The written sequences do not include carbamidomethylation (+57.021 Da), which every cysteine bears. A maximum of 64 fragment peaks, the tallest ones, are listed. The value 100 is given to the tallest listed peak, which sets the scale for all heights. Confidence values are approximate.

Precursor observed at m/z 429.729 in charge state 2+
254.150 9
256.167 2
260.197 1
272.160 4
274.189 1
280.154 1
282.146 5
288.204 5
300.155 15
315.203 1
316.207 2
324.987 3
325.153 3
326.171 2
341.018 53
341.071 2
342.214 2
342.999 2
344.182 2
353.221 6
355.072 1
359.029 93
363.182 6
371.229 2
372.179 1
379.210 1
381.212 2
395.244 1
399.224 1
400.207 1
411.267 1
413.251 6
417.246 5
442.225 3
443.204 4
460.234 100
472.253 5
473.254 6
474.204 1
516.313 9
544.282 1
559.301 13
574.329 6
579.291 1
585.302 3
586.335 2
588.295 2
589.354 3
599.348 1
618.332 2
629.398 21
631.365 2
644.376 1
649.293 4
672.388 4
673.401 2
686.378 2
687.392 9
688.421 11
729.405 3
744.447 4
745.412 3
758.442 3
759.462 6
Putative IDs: {"EGLVPMGR": "99%"}
Modifications: none
Protein match: Uncharacterized protein (MXAN_6649, Q1CXV7)
Protein positions: 84-91
Taxon: Myxococcus xanthus
Annotation: y3+ +MGR 363.182, y4+ +P 460.234, y5+ +V 559.301, y5++ 280.154, y6+ +L 672.388, y7+ +G 729.405, b3+ +EGL 300.155, b4+ +V 399.224, y4-H2O+ 442.225, y4-NH3+ 443.204, b3-H2O+ 282.146, b4-H2O+ 381.212, a3+ 272.160, a4+ 371.229

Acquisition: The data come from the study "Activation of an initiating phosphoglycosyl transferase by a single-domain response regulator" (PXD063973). The sample analysed here came from Myxococcus xanthus DK 1622. Experimental condition: strain: DK1622 background; material: cells. Digestion enzyme: trypsin. For these measurements the instrument was Orbitrap Exploris 480 and fragmentation was done by HCD.